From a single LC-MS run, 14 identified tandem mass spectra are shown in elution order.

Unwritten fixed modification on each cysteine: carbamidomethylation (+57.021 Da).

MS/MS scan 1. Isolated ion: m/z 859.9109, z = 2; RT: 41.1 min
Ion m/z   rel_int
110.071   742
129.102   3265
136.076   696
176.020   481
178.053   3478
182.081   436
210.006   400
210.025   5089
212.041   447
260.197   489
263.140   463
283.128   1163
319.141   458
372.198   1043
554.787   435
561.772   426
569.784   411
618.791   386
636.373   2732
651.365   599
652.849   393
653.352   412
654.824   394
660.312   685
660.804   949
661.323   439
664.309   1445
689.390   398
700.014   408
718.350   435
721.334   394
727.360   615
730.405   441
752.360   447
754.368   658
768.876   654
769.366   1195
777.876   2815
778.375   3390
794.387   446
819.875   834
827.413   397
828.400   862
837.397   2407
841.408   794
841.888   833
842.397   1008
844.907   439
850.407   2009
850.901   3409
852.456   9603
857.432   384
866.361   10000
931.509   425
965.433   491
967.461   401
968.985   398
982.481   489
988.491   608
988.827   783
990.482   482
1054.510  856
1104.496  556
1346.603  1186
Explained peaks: imm Y (136.08), y1 (182.08), y2 (283.13), b4 (372.20), b12-NH3++ (660.31), b6 (664.31), b13++ (718.35), b14++ (768.88), precursor-H2O++ (850.41), precursor-NH3++ (850.90), y7 (852.46), b8 (866.36), b9 (965.43), y9 (1054.51), b10-NH3 (1104.50), y11 (1346.60)
Sequence: GTGRYESDVRNTVTY with an M+1 precursor, probability 90%
PTMs: none

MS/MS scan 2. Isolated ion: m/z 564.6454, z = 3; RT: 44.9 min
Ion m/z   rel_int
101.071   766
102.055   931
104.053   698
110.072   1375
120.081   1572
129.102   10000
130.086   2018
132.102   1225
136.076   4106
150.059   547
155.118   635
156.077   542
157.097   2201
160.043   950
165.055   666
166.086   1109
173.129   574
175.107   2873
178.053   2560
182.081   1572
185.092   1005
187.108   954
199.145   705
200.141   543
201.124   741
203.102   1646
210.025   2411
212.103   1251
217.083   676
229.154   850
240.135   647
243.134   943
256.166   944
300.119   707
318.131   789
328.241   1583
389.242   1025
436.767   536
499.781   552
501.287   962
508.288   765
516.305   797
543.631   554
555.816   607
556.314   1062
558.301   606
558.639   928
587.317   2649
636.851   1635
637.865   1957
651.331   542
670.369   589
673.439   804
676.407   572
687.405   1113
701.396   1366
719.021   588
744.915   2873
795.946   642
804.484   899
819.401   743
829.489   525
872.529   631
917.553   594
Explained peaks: imm E (102.06), y1 (132.10), a2 (175.11), b2-H2O (185.09), b2 (203.10), y2-H2O (243.13), b3-H2O (300.12), b3 (318.13), y3 (389.24), precursor-H2O+++ (558.30), precursor-NH3+++ (558.64), y12++ (637.87), y13++ (687.41), y14++ (744.92)
Sequence: TTDVSDKAGSIKVKEL with an M+1 precursor, probability 90%
PTMs: none

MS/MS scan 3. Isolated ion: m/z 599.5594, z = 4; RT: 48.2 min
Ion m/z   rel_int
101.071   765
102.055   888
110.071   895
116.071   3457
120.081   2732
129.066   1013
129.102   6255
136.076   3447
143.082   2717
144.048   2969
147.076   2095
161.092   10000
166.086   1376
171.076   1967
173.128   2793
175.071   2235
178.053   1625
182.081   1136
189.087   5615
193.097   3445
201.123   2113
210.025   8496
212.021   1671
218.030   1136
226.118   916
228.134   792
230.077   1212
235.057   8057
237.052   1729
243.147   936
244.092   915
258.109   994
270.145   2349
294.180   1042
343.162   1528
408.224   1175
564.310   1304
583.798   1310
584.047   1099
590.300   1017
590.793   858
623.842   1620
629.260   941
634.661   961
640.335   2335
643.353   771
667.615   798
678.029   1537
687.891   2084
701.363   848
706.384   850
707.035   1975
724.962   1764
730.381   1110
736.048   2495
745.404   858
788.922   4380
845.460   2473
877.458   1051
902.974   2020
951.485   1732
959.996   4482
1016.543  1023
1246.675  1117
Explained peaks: imm Q (101.07), imm E (102.06), imm F (120.08), internal-SS-CO (147.08), a2 (161.09), y1 (166.09), b2-H2O (171.08), internal-SL-CO (173.13), internal-SS (175.07), b2 (189.09), internal-SL (201.12), internal-LN (228.13), internal-ND (230.08), internal-KN (243.15), internal-DQ (244.09), b3-H2O (258.11), y2 (294.18), internal-LND (343.16), y3 (408.22), y10++ (623.84), y16+++ (640.34), y17+++ (678.03), y11++ (687.89), y18+++ (707.04), y19+++ (736.05), y12++ (745.40), y13++ (788.92), y14++ (845.46), y15++ (902.97), y16-NH3++ (951.49), y16++ (960.00), y17++ (1016.54), y10 (1246.68)
Sequence: TSSSLNDISDKPEKDQLKNKF with an M+1 precursor, probability 99%
PTMs: none

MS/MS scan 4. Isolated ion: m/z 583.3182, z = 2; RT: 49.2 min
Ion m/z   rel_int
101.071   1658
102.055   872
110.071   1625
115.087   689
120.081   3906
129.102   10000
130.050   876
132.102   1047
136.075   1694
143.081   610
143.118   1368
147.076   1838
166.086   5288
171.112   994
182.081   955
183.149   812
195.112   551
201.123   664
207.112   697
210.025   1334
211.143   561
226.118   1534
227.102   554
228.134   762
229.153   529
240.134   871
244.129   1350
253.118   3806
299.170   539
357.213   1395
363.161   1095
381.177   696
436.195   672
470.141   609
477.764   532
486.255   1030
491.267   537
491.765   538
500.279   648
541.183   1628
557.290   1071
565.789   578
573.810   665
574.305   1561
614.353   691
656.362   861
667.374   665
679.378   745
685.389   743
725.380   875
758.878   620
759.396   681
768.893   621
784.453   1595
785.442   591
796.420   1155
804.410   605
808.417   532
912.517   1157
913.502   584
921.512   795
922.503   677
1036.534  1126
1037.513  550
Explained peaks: imm Q (101.07), imm E (102.06), imm F (120.08), internal-AV-CO (143.12), y1 (166.09), internal-AV (171.11), b2-H2O (226.12), b2-NH3 (227.10), internal-VQ (228.13), b2 (244.13), y2 (253.12), b5-NH3++ (299.17), b3 (357.21), y3-H2O (363.16), y3 (381.18), b4 (486.26), b9-H2O++ (491.27), b9-NH3++ (491.77), b9++ (500.28), precursor-H2O++ (573.81), precursor-NH3++ (574.31), b5 (614.35), b6-H2O (667.37), y6 (679.38), b6 (685.39), b7 (784.45), y7 (808.42), b8 (912.52), y8 (921.51), y9 (1036.53)
Sequence: KDLEKAVQSF with an M+1 precursor, probability 99%
PTMs: none

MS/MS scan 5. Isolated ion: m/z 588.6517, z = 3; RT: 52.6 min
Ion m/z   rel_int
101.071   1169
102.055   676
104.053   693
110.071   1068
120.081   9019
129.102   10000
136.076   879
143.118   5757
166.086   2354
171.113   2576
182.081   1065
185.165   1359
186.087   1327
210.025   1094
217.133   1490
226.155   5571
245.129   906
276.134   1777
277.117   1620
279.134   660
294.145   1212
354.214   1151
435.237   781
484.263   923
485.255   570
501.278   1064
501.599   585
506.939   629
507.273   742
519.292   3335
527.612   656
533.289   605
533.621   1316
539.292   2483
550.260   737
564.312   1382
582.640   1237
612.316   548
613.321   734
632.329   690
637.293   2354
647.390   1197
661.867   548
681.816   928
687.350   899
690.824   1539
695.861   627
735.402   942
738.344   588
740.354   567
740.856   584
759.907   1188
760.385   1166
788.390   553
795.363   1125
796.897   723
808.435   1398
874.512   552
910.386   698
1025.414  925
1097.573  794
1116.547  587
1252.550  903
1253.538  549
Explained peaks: imm Q (101.07), imm E (102.06), imm M (104.05), imm F (120.08), y1 (166.09), a2 (217.13), b2 (245.13), y2-H2O (276.13), y2-NH3 (277.12), y2 (294.15), internal-PKQ (354.21), internal-PKQM (485.26), b4 (501.28), y12+++ (506.94), y12+++ iso1 (507.27), y4 (519.29), y13+++ (539.29), b9-NH3++ (550.26), precursor-NH3+++ (582.64), b5 (632.33), y5 (647.39), y11-NH3++ (687.35), y11++ (695.86), b12++ (735.40), y12++ (759.91), b6 (760.39), y13++ (808.44), y7 (874.51), b9 (1116.55)
Sequence: FPKQMQENLKPKQF with an M+1 precursor, probability 99%
PTMs: none

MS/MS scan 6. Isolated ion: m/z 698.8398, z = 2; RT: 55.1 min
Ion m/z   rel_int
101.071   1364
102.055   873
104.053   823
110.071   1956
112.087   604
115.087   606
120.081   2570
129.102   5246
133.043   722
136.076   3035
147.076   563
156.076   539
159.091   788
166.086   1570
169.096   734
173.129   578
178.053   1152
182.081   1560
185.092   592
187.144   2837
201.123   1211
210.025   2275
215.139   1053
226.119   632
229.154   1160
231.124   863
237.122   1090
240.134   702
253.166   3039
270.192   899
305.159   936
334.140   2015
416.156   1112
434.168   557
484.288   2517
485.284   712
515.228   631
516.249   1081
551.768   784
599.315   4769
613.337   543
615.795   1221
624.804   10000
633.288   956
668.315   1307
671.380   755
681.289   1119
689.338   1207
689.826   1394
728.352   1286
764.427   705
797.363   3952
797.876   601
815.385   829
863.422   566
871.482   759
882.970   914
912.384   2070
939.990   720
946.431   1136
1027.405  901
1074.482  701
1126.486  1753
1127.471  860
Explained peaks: imm Q (101.07), imm E (102.06), imm M (104.05), imm R-NH3 (112.09), imm F (120.08), y1 (166.09), b2-NH3 (253.17), b2 (270.19), y2-NH3 (305.16), b4 (484.29), b5 (599.32), b10++ (615.80), y10-NH3++ (633.29), y5 (668.32), precursor-H2O++ (689.34), precursor-NH3++ (689.83), b6 (728.35), y6 (797.36), b7 (815.39), y7 (912.38), b8 (946.43), y8 (1027.41), b9 (1074.48), y9 (1126.49)
Sequence: LRVDDESMQRF with an M+1 precursor, probability 99%
PTMs: none

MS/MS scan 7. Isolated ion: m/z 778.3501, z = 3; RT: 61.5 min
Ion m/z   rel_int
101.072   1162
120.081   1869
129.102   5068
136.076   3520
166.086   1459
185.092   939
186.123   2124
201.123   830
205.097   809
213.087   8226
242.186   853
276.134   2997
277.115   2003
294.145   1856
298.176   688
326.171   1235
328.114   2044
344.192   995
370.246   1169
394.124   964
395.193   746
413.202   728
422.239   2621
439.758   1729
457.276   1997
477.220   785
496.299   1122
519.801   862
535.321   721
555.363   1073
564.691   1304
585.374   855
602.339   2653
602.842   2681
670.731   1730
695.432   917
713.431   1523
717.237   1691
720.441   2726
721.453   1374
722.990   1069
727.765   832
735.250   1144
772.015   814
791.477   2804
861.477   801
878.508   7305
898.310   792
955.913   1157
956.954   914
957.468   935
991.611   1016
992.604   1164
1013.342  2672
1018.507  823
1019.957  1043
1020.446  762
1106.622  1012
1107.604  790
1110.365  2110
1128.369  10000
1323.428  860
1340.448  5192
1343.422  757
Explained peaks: imm Q (101.07), imm F (120.08), imm Y (136.08), y1 (166.09), internal-DP-CO (185.09), internal-GK (186.12), internal-IS (201.12), internal-DP (213.09), internal-KI (242.19), y2-H2O (276.13), y2-NH3 (277.12), y2 (294.15), internal-PDI (326.17), internal-DDP (328.11), internal-SAGK (344.19), internal-IKQ (370.25), internal-YDD (394.12), internal-PDIS (413.20), y3 (422.24), y8++ (439.76), y9++ (496.30), y4 (535.32), b8++ (564.69), y11++ (602.34), y11++ iso1 (602.84), b10++ (670.73), b5-H2O (717.24), y6 (720.44), b5 (735.25), precursor-NH3+++ (772.02), y7 (791.48), y8-NH3 (861.48), y8 (878.51), b6 (898.31), b7 (1013.34), y10 (1106.62), b8-H2O (1110.37), b8 (1128.37), b10-NH3 (1323.43), b10 (1340.45)
Sequence: ECRECYDDPDISAGKIKQF with an M+2 precursor, probability 99%
PTMs: only the fixed ones

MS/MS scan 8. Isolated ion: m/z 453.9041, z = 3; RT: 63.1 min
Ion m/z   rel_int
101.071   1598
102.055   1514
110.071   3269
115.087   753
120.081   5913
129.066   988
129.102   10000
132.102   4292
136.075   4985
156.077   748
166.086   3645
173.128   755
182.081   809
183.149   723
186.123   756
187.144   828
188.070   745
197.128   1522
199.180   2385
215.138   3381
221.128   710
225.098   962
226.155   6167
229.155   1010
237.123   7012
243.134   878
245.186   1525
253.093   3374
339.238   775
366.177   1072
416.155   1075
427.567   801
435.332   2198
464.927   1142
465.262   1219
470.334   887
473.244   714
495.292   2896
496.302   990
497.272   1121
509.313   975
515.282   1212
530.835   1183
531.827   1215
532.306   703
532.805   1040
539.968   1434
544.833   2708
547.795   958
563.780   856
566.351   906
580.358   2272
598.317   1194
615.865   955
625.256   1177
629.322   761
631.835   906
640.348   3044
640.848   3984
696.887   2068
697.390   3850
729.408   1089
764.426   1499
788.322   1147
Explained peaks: imm H (110.07), y1 (132.10), imm Y (136.08), y3++ (187.14), a2 (237.12), y2 (245.19), internal-PKI (339.24), internal-DHL (366.18), internal-YDH (416.16), y4 (470.33), y10++ (547.80), y11++ (629.32), y7 (729.41)
Sequence: TYDHLGDSPKIL with an M+1 precursor, probability 95%
PTMs: none

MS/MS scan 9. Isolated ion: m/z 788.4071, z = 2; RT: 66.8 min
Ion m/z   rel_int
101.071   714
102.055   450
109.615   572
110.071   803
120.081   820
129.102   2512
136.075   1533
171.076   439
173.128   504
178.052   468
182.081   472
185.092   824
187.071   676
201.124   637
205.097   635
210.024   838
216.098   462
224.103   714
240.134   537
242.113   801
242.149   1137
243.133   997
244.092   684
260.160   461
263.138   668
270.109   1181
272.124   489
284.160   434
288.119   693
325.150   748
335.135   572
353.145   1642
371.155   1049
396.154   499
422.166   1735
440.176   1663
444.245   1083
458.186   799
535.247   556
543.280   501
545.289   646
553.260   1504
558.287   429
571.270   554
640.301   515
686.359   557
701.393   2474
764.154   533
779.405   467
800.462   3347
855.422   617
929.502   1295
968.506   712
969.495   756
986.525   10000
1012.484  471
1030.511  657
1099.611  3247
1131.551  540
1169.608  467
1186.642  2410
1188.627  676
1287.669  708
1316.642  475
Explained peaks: imm Q (101.07), a1 (102.06), internal-SL-CO (173.13), internal-PS (185.09), b2 (187.07), internal-SL (201.12), internal-SQ (216.10), y2-H2O (242.15), y2-NH3 (243.13), y2 (260.16), b3-H2O (270.11), b3 (288.12), b4-H2O (371.16), y4 (444.25), b5-H2O (458.19), y5 (545.29), b6-H2O (571.27), y13-NH3++ (686.36), y6 (701.39), y7 (800.46), y8 (929.50), y9-H2O (968.51), y9-NH3 (969.50), y9 (986.53), b10 (1030.51), y10 (1099.61), y11-NH3 (1169.61), y11 (1186.64)
Sequence: EGTTSLGEVRTPSQL with an M+1 precursor, probability 99%
PTMs: none

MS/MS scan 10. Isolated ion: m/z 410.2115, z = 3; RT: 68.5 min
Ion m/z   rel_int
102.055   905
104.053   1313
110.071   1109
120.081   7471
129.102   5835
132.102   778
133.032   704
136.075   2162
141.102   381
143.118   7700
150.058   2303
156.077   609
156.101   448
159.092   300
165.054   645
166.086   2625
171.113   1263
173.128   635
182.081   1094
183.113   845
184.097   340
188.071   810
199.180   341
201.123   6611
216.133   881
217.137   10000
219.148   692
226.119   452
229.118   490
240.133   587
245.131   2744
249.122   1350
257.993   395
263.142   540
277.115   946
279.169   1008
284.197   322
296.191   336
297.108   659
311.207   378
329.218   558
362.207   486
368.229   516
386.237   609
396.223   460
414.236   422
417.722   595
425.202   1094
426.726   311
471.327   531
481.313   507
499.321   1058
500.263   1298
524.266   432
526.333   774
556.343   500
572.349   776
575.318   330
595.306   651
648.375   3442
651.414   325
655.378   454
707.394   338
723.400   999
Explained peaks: imm E (102.06), imm F (120.08), imm Y (136.08), y1 (182.08), a2 (201.12), b2 (229.12), y2 (297.11), y6++ (362.21), internal-AVKD (414.24), y7-H2O++ (417.72), y3 (425.20), y7++ (426.73), y8++ (500.26), y4 (524.27), y5 (595.31), y6 (723.40)
Sequence: DLFEKAVKDY with an M+1 precursor, probability 90%
PTMs: none

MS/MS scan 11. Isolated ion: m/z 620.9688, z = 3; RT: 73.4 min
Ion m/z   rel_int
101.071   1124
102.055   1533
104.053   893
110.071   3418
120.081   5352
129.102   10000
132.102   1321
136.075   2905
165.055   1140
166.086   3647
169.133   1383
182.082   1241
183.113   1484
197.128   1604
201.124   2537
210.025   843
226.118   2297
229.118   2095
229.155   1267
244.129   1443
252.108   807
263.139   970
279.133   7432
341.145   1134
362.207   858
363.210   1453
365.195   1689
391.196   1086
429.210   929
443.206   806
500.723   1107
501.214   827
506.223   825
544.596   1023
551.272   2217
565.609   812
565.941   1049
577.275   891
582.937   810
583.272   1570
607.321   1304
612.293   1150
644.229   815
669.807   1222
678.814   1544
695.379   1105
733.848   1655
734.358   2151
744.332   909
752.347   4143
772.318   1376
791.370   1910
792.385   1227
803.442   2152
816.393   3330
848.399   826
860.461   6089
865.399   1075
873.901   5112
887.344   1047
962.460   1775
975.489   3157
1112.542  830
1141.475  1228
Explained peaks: imm E (102.06), imm H (110.07), imm F (120.08), y1 (166.09), internal-PV-CO (169.13), internal-PV (197.13), a2 (201.12), b2 (229.12), b4-NH3++ (244.13), internal-DKF (391.20), b7++ (443.21), b8++ (500.72), internal-DKFD (506.22), y14+++ (544.60), y15+++ (582.94), y15+++ iso1 (583.27), y5 (607.32), y11-H2O++ (612.29), y12-H2O++ (669.81), y12++ (678.81), b13++ (733.85), y13++ (752.35), y7 (803.44), y14++ (816.39), y8 (860.46), y15-NH3++ (865.40), y15++ (873.90), y9 (975.49), y10 (1112.54)
Sequence: IDKFDEHDGPVRGIDF with an M+1 precursor, probability 99%
PTMs: none

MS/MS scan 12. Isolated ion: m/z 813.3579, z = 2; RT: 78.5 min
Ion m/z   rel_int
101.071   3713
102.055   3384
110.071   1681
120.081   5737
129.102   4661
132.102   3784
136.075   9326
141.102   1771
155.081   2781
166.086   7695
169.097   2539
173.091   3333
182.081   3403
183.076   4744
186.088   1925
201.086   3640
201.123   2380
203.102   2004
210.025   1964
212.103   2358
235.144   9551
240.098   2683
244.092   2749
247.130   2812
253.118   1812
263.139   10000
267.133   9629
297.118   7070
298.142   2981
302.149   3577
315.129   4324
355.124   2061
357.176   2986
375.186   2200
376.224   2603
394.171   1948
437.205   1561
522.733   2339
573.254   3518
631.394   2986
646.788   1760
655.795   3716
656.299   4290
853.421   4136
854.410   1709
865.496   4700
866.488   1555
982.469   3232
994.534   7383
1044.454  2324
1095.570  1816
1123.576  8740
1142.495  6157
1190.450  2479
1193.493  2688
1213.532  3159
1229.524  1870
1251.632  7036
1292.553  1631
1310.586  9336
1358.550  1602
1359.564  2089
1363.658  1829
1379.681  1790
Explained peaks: a1 (102.06), imm F (120.08), y1 (166.09), a2 (173.09), b2-H2O (183.08), b2 (201.09), y2 (267.13), b3-H2O (297.12), b3 (315.13), b4-H2O (394.17), y11-H2O++ (646.79), y11++ (655.80), y11++ iso1 (656.30), y7 (853.42), y8 (982.47), y9 (1142.50), y10 (1213.53), y11 (1310.59)
Sequence: EANPACEGRMLETF with an M+1 precursor, probability 99%
PTMs: only the fixed ones

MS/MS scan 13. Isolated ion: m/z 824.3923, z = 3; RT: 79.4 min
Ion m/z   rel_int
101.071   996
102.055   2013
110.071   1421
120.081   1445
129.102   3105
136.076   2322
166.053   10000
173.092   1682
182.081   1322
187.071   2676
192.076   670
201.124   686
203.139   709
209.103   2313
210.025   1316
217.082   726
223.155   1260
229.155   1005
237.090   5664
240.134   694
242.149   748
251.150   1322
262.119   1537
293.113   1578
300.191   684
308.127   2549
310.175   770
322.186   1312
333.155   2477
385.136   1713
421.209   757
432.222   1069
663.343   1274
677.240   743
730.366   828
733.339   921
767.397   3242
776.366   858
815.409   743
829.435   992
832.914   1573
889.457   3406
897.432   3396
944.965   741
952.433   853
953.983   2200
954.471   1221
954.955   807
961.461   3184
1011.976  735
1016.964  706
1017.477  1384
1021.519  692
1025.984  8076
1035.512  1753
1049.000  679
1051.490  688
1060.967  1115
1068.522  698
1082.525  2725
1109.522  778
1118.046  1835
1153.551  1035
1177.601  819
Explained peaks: imm Q (101.07), imm E (102.06), imm H (110.07), y1 (166.05), y2-CH4SO (173.09), internal-VT (201.12), b2 (209.10), internal-HL-CO (223.16), y2 (237.09), internal-HL (251.15), y3 (308.13), b3 (322.19), y4 (421.21), b13++ (776.37), b14++ (832.91), b15++ (897.43), b8 (952.43), b16++ (961.46), b17-NH3++ (1017.48), b17++ (1025.98), b9 (1051.49), b18++ (1082.53), b19-NH3++ (1109.52), b19++ (1118.05), b20++ (1153.55)
Sequence: AHLCQQVDVTRENLEQEIAAM(+15.99), probability 99%
PTMs: oxidation on M21

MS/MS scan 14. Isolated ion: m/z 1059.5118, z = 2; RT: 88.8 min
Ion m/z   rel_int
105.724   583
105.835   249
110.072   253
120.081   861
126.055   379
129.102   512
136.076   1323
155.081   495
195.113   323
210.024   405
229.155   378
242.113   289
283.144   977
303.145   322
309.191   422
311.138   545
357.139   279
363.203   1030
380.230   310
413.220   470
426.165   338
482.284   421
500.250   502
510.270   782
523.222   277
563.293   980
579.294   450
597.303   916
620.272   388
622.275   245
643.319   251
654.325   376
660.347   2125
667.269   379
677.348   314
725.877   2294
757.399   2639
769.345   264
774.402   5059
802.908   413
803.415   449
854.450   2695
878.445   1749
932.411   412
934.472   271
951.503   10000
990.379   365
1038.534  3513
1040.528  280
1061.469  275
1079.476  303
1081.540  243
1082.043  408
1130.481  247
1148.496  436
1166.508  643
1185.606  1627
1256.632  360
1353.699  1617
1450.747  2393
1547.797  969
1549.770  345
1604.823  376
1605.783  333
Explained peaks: imm F (120.08), imm Y (136.08), internal-GP (155.08), internal-PP (195.11), internal-SGP (242.11), a2 (283.14), b2 (311.14), internal-DSGP (357.14), internal-PPPA (363.20), internal-PPAF (413.22), b3 (426.17), internal-PPAFS (500.25), internal-PPPAF (510.27), y5 (563.29), internal-PPPAFS (597.30), y6-NH3 (643.32), y6 (660.35), b6 (667.27), y13++ (677.35), y14++ (725.88), y7 (757.40), y15++ (774.40), y16++ (802.91), y16++ iso1 (803.42), y8 (854.45), b9 (932.41), y9-NH3 (934.47), y9 (951.50), y10 (1038.53), b10-H2O (1061.47), b10 (1079.48), b11-H2O (1148.50), b11 (1166.51), y11 (1185.61), y12 (1256.63), y13 (1353.70), y14 (1450.75), y15 (1547.80), y16 (1604.82)
Sequence: YFDSGPPPAFSPPPPPGRAY with an M+1 precursor, probability 99%
PTMs: none

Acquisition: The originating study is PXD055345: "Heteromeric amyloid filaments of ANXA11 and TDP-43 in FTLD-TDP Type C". Sampled organism(s): Homo sapiens. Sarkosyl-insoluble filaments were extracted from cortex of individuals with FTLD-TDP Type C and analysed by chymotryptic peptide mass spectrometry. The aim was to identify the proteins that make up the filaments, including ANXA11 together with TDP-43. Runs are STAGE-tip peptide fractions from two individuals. Sample conditions: material: prefrontal cortex, sarkosyl-insoluble filament extract; clinical group: FTLD-TDP type C; extract: sarkosyl-insoluble, chymotrypsin digest; fraction: 2. The digestion used chymotrypsin. MS2 spectra: HCD, acquired on Q Exactive Plus.